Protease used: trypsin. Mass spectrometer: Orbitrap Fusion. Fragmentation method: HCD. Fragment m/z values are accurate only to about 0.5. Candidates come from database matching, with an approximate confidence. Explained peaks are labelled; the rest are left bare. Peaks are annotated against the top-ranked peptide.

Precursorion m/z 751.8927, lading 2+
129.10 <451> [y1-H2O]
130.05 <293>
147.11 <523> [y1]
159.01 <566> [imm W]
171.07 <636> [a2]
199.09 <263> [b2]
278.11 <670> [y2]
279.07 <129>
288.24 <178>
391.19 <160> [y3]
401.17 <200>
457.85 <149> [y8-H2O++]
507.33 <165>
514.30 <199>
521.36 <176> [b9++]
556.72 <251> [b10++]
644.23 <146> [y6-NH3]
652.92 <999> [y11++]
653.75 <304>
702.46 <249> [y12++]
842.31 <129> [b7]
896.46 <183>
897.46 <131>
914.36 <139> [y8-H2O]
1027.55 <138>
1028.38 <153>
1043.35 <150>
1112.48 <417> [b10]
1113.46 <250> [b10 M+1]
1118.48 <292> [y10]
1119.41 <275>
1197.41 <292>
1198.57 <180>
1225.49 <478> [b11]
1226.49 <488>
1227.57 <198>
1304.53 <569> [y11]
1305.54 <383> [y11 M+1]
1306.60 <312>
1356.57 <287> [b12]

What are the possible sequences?
1. VVWGEDRQAALMK [confident, 99%]

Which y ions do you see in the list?
y1, y2, y3, y10, y11 and y12.

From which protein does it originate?
Methylcrotonoyl-CoA carboxylase subunit alpha, mitochondrial (mccc1.S, Q6GMB7), residues 432 to 444.

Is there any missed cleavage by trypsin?
1 in total, after R7.